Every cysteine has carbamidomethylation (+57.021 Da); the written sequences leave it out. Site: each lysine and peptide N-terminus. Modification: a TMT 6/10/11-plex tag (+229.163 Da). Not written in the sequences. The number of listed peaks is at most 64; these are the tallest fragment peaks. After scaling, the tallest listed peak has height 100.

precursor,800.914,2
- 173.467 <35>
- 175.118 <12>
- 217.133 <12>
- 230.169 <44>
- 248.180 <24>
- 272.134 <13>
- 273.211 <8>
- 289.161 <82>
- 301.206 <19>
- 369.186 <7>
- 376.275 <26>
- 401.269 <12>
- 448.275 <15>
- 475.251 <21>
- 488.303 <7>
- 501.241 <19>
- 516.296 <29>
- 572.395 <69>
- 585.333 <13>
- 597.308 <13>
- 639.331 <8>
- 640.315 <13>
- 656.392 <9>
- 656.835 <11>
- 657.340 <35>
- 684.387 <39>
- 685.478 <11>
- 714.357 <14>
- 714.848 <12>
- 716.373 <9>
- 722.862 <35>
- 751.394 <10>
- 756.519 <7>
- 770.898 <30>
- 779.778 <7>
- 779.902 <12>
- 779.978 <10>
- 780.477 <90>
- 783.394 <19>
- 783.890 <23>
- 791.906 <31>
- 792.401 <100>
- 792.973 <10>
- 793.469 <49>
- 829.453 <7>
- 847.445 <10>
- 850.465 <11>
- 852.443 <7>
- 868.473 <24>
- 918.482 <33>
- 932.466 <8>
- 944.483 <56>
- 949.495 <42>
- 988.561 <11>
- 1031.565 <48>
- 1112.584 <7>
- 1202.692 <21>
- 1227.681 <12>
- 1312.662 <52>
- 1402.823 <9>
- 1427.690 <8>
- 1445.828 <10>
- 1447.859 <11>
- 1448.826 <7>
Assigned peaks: 175.118 y1 +R; 289.161 y2 +N; 501.241 y4 +PD; 657.340 y5 +R; 301.206 b1 +A; 448.275 b2 +F; 585.333 b3 +H; 716.373 b4 +M; 829.453 b5 +L; 944.483 b6 +D; 1312.662 b9 +RPD; 656.835 b9 2+; 272.134 y2-NH3; 639.331 y5-H2O; 640.315 y5-NH3; 273.211 a1; 791.906 parent-H2O 2+; 792.401 parent-NH3 2+; 369.186 internal DRP; 230.169 whole tag
Putative peptide: AFHMLDRPDNR
How sure: 99%
Also possible: -
Chemical formula: C66[13C]4H110N21[15N]O19S; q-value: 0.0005; Neutral mass: 1599.813 Da; Order taken from the database: P8-D9

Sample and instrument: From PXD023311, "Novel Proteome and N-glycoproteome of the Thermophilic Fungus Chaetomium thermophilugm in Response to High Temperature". Sample: Thermochaetoides thermophila. Sample conditions: strain: CGMCC 3.17990; material: mycelium; medium: CCM medium; time: 3 days growth; temperature: 30, 50 and 55 °C mixed in one TMT set; fraction: 12. Peptides were produced with trypsin as the protease. Peptides were fragmented with HCD and the spectra were recorded on Q Exactive Plus.